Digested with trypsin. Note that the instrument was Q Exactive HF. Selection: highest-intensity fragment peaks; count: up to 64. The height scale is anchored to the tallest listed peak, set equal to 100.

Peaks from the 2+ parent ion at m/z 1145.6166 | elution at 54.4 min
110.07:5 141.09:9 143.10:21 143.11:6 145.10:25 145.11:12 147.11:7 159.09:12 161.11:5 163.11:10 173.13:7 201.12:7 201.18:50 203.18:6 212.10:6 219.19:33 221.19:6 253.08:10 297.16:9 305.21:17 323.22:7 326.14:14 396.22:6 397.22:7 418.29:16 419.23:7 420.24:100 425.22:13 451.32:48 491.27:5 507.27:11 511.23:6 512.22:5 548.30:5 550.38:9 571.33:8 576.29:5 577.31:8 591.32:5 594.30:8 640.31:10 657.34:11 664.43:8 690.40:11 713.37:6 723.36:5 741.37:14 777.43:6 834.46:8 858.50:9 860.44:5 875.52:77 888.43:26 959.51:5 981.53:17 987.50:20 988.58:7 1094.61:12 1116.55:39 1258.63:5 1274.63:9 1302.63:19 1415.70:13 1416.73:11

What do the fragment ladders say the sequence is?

The neutral mass calculated from the precursor m/z 1145.6166 and charge 2+ is 2289.219 Da.

With water plus a proton (19.018) as the starting point, the y ladder from the C-terminus reads:
y1 451.32: +432.30 = K(+304.21)
y2 550.38: +99.06 = V
y3 664.43: +114.05 = N
y5 875.52: +211.09 = a gap, perhaps N + P
The last y ion falls 1414.71 short of MH+, which corresponds to a gap, left open

b ladder as read from the N-terminus, with a proton (1.007) as the base:
b1 420.24: +419.23 = perhaps D, after taking off the terminal +304.21
b2 507.27: +87.03 = S
b3 594.30: +87.03 = S
b4 741.37: +147.07 = F
b5 888.43: +147.06 = F
b6 987.50: +99.07 = V
b7 1116.55: +129.05 = E
b8 1302.63: +186.08 = W
b9 1415.70: +113.07 = L/I

These singly charged ions give only part of the sequence: [419.23 Da]SSFFVEWL[211.09 Da]NVK[+304.2054]. L is written for L/I.

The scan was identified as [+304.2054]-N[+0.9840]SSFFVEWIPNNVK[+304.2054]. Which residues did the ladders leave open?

419.23: [+304.2054]-N[+0.9840], 419.232 by calculation
211.09: PN, 211.096 by calculation
Peptide mass: 2289.225 Da (calculated).

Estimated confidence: 99%
Explained peaks: 420.24 (b(1)); 875.52 (y(5)); 451.32 (y(1)); 1116.55 (b(7)); 888.43 (b(5)); 987.50 (b(6)); 1302.63 (b(8)); 305.21 (intact tag); 741.37 (b(4)); 326.14 (internal PNN); 1415.70 (b(9)); 425.22 (internal PNNV); 159.09 (W immonium); 507.27 (b(2)); 1274.63 (a(8)); 858.50 (y(5)-17); 550.38 (y(2)); 594.30 (b(3)); 664.43 (y(3)); 397.22 (internal WIP); 713.37 (a(4)); 212.10 (internal PN); 723.36 (b(4)-18); 860.44 (a(5)); 576.29 (b(3)-18); 959.51 (a(6))